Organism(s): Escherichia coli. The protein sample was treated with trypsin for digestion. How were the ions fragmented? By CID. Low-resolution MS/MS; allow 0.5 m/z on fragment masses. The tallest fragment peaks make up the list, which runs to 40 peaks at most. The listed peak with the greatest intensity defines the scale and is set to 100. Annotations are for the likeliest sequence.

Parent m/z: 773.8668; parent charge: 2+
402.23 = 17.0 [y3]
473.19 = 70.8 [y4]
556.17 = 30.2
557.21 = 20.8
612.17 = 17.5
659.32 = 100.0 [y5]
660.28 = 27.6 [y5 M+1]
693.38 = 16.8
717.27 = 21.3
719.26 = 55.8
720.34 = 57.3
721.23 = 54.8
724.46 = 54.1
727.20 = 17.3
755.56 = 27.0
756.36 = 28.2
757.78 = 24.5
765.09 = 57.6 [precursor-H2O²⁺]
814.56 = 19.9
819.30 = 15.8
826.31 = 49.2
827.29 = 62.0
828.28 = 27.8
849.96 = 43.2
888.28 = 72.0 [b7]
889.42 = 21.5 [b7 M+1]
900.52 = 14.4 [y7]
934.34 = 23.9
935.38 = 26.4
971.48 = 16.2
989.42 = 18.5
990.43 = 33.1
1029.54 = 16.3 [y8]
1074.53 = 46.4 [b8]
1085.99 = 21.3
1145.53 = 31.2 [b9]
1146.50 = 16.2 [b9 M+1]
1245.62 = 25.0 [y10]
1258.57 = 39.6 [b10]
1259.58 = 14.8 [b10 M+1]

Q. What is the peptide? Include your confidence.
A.
- DWTDEQIWALNR | 99%

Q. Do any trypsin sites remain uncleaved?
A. The peptide contains none.